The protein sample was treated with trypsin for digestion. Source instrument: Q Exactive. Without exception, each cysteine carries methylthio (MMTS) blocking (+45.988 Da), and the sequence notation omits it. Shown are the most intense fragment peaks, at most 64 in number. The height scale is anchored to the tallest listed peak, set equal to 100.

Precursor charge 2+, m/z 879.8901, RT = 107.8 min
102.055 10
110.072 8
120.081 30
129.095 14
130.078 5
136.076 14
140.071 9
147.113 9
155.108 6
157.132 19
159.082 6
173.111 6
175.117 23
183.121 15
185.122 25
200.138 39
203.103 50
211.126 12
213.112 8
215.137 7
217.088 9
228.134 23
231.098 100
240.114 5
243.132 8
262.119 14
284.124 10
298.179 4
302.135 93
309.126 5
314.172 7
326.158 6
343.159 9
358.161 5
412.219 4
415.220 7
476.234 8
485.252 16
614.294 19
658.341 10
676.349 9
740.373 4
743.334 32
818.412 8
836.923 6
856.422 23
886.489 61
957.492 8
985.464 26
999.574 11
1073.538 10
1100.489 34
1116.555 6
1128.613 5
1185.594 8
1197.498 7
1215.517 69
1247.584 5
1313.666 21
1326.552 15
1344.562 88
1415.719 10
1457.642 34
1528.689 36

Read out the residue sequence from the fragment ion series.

Given a precursor m/z of 879.8901 and a charge of 2+, the neutral mass equals 1757.766 Da.

In the y series, reading runs from the C-terminus and begins at water plus a proton (19.018):
y1 175.117: +156.099 = R
y3 485.252: +310.135 = perhaps F + Y (order unknown)
y4 614.294: +129.042 = E
y5 743.334: +129.040 = E
y6 856.422: +113.088 = L/I
y7 985.464: +129.042 = E
y8 1100.489: +115.025 = D
y9 1215.517: +115.028 = D
y10 1344.562: +129.045 = E
y11 1457.642: +113.080 = L/I
y12 1528.689: +71.047 = A
Step from the last y ion to MH+: 230.08 = perhaps E + T (order unknown)

b series, N-terminal end first, starting from the mass of a proton (1.007):
b2 231.098: +230.091 = perhaps E + T, or M + V (order unknown)
b3 302.135: +71.037 = A
b4 415.220: +113.085 = L/I

So far the sequence reads [gap 230.091]ALEDDELEE[gap 310.135]R, with masses in place of the unread parts. L is written for L/I.

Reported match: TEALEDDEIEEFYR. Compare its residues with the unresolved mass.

TE weighs 230.090, for the gap of 230.091.
FY weighs 310.132, for the gap of 310.135.
Whole peptide: calculated 1757.763 Da, measured 1757.766.

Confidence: 0.99
Labelled peaks: 102.055 = Imm-E, 120.081 = Imm-F, 136.076 = Imm-Y, 175.117 = y1, 203.103 = a2, 215.137 = LE-CO internal, 231.098 = b2, 243.132 = LE internal, 284.124 = b3-H2O, 302.135 = b3, 314.172 = EAL internal, 358.161 = LED internal, 415.220 = b4, 485.252 = y3, 614.294 = y4, 743.334 = y5, 856.422 = y6, 985.464 = y7, 1100.489 = y8, 1197.498 = y9-H2O, 1215.517 = y9, 1326.552 = y10-H2O, 1344.562 = y10, 1457.642 = y11, 1528.689 = y12